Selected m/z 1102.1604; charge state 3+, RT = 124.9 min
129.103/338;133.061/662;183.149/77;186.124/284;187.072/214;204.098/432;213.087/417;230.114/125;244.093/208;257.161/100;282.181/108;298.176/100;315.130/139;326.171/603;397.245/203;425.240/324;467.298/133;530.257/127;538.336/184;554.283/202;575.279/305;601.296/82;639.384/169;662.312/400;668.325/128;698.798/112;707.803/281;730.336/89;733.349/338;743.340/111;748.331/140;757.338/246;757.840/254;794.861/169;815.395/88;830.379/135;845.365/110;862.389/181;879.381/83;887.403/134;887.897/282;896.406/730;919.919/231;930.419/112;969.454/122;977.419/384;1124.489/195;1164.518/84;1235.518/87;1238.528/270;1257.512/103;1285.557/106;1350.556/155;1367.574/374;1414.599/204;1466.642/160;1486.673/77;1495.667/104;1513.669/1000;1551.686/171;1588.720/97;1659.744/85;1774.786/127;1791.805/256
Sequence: GKAPLATGEDDDDEVPDLVENFDEASKNEAN
ID confidence: secure, 99%
Modifications: none; Molecular formula: C137H210N36O59; Explained intensity: 83%; Bond coverage: 20 of 30; Organism: Homo sapiens; Measured neutral mass: 3303.459 Da; Order not fixed by the main ion series: G1-K2, P4-L5, G8-D13, P16-L18, K27-N28
Assignments:
133.061 → y1
186.124 → b2
187.072 → y2-NH3
204.098 → y2
213.087 → internal-PD
230.114 → internal-ATG
244.093 → internal-EN
257.161 → b3
282.181 → internal-APL
315.130 → y3-H2O
326.171 → internal-EVP
425.240 → internal-VPDL
467.298 → b5
538.336 → b6
554.283 → internal-PDLVE
575.279 → y5
639.384 → b7
662.312 → y6
668.325 → internal-PDLVEN
698.798 → b14-H2O++
707.803 → b14++
733.349 → y7
748.331 → b15-H2O++
757.338 → b15++
757.840 → b15++ isotope
845.365 → y8-NH3
862.389 → y8
887.403 → y16-H2O++
887.897 → y16-NH3++
896.406 → y16++
919.919 → b18++
969.454 → b19++
977.419 → y9
1124.489 → y10
1238.528 → y11
1285.557 → b13
1350.556 → y12-NH3
1367.574 → y12
1414.599 → b14
1466.642 → y13
1486.673 → b28++
1495.667 → b15-H2O
1513.669 → b15
1774.786 → y16-NH3
1791.805 → y16

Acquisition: The origin of the sample is Homo sapiens. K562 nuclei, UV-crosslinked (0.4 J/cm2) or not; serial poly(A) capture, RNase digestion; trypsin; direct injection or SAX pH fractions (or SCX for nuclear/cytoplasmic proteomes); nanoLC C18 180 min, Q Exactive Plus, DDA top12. Sample conditions: strain: K562; material: cytoplasmic fraction; extract: total protein; method: nanoLC-MS/MS Q Exactive Plus, data-dependent. The technique used to fragment the peptides was HCD.